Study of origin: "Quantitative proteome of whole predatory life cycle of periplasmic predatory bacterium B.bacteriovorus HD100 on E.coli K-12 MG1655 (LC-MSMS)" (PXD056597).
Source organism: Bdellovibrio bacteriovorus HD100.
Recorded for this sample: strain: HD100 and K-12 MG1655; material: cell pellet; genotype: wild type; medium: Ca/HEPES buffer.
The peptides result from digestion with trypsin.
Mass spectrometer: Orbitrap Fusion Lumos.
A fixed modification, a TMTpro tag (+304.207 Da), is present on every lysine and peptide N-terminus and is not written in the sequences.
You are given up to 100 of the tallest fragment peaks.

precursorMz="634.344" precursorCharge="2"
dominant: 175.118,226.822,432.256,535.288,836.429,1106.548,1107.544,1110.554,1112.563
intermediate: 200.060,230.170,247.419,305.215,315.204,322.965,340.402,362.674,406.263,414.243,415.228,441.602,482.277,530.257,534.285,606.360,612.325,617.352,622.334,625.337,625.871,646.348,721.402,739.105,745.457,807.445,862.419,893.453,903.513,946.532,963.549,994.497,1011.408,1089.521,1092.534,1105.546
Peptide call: TSEVDGTVR (very high)
Monoisotopic mass: 1266.6740 Da | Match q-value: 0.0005 | From protein: Solute-binding protein family 3/N-terminal domain-containing protein (Bd0668, Q6MQ19) | Position in protein: 286-294 | Organism: Bdellovibrio bacteriovorus | Observed mass: 1266.673 Da
Annotation: 175.118 (y1), 305.215 (intact tag), 406.263 (b1), 414.243 (y4-H2O), 415.228 (y4-NH3), 432.256 (y4), 530.257 (y5-NH3), 622.334 (b3), 625.337 (parent-H2O 2+), 646.348 (y6), 721.402 (b4), 836.429 (b5), 862.419 (y8), 893.453 (b6), 994.497 (b7)